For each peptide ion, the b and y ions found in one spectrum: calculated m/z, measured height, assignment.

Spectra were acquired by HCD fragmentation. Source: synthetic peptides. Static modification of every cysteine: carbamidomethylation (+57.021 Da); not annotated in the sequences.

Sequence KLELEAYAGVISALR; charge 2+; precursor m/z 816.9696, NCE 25
175.119, 262 "y1" / 242.186, 200 "b2" / 288.203, 200 "y2" / 359.240, 87 "y3" / 371.229, 300 "b3" /
446.272, 212 "y4" / 484.313, 325 "b4" / 559.356, 250 "y5" / 613.356, 462 "b5" / 658.425, 100 "y6" /
684.393, 487 "b6" / 715.446, 787 "y7" / 752.922, 50 "y14(2+)" / 786.483, 861 "y8" / 847.456, 475 "b7" /
918.493, 450 "b8" / 949.547, 924 "y9" / 975.515, 100 "b9" / 1020.584, 999 "y10" / 1074.583, 125 "b10" /
1149.626, 774 "y11" / 1187.667, 150 "b11" / 1262.710, 487 "y12" / 1391.753, 687 "y13" / 1458.820, 50 "b14" /
1504.837, 287 "y14"

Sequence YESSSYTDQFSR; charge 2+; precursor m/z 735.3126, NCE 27
175.119, 30 "y1" / 262.151, 80 "y2" / 293.113, 699 "b2" / 380.145, 170 "b3" / 409.219, 80 "y3" /
467.177, 20 "b4" / 502.228, 20 "y8(2+)" / 537.278, 130 "y4" / 554.209, 20 "b5" / 589.260, 30 "y10(2+)" /
652.305, 160 "y5" / 653.781, 10 "y11(2+)" / 753.353, 390 "y6" / 916.416, 320 "y7" / 1003.448, 320 "y8" /
1090.480, 260 "y9" / 1177.512, 999 "y10" / 1306.555, 80 "y11"

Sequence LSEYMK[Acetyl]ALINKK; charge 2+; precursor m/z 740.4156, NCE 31
147.113, 240 "y1" / 201.123, 250 "b2" / 275.208, 230 "y2" / 330.166, 290 "b3" / 389.251, 579 "y3" /
428.784, 30 "y7(2+)" / 493.229, 140 "b4" / 494.305, 230 "y8(2+)" / 502.335, 440 "y4" / 575.836, 549 "y9(2+)" /
615.419, 330 "y5" / 624.270, 40 "b5" / 640.358, 330 "y10(2+)" / 683.874, 749 "y11(2+)" / 686.456, 789 "y6" /
794.375, 40 "b6" / 856.561, 889 "y7" / 865.412, 160 "b7" / 978.496, 120 "b8" / 987.602, 999 "y8" /
1091.581, 30 "b9" / 1150.665, 549 "y9" / 1279.708, 240 "y10" / 1366.740, 140 "y11"

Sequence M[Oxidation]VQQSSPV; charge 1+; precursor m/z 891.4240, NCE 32
215.139, 400 "y2" / 247.111, 390 "b2" / 302.171, 100 "y3" / 375.170, 999 "b3" / 389.203, 10 "y4" /
503.228, 569 "b4" / 517.262, 50 "y5" / 590.260, 200 "b5" / 645.320, 40 "y6" / 677.292, 80 "b6"

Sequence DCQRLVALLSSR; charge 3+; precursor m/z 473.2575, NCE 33
175.119, 120 "y1" / 231.637, 30 "y4(2+)" / 262.151, 80 "y2" / 276.065, 70 "b2" / 280.616, 230 "b4(2+)" /
288.179, 20 "y5(2+)" / 337.158, 150 "b5(2+)" / 349.183, 709 "y3" / 386.692, 60 "b6(2+)" / 422.211, 70 "b7(2+)" /
462.267, 999 "y4" / 507.825, 80 "y9(2+)" / 560.225, 380 "b4" / 571.854, 370 "y10(2+)" / 575.351, 500 "y5" /
646.388, 769 "y6" / 651.869, 30 "y11(2+)" / 673.309, 420 "b5" / 745.457, 70 "y7" / 772.377, 180 "b6" /
843.414, 400 "b7" / 858.541, 20 "y8" / 956.498, 150 "b8"

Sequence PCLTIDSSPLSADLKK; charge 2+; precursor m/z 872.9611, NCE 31
147.113, 51 "y1" / 258.091, 999 "b2" / 275.208, 77 "y2" / 371.175, 538 "b3" / 388.292, 77 "y3" /
472.222, 333 "b4" / 503.319, 77 "y4" / 585.307, 51 "b5" / 661.388, 77 "y6" / 700.333, 179 "b6" /
824.435, 205 "y15(2+)" / 871.525, 435 "y8" / 874.398, 51 "b8" / 958.557, 154 "y9" / 1045.589, 435 "y10" /
1160.616, 692 "y11" / 1273.700, 333 "y12" / 1374.747, 384 "y13" / 1487.832, 205 "y14"

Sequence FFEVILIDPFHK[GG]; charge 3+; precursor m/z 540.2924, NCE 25
261.156, 50 "y1" / 295.144, 360 "b2" / 321.672, 430 "y4(2+)" / 379.185, 190 "y5(2+)" / 398.215, 100 "y2" /
424.187, 310 "b3" / 435.727, 150 "y6(2+)" / 492.269, 170 "y7(2+)" / 523.255, 340 "b4" / 545.283, 50 "y3" /
548.811, 230 "y8(2+)" / 598.345, 90 "y9(2+)" / 636.339, 509 "b5" / 642.336, 969 "y4" / 662.867, 190 "y10(2+)" /
736.401, 70 "y11(2+)" / 749.423, 490 "b6" / 757.363, 999 "y5" / 862.507, 40 "b7" / 870.447, 589 "y6" /
977.534, 20 "b8" / 983.531, 330 "y7" / 1096.615, 100 "y8" / 1195.683, 10 "y9"

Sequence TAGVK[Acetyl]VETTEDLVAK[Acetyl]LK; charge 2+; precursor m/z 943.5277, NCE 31
147.113, 70 "y1" / 173.092, 210 "b2" / 230.114, 689 "b3" / 260.197, 200 "y2" / 329.182, 260 "b4" /
430.302, 350 "y3" / 499.287, 450 "b5" / 501.340, 619 "y4" / 580.332, 140 "y10(2+)" / 598.356, 130 "b6" /
600.408, 240 "y5" / 713.492, 200 "y6" / 727.398, 30 "b7" / 779.440, 20 "y13(2+)" / 828.519, 150 "y7" /
957.562, 210 "y8" / 1058.609, 310 "y9" / 1159.657, 549 "y10" / 1173.563, 30 "b11" / 1288.699, 999 "y11" /
1387.768, 649 "y12" / 1557.873, 240 "y13"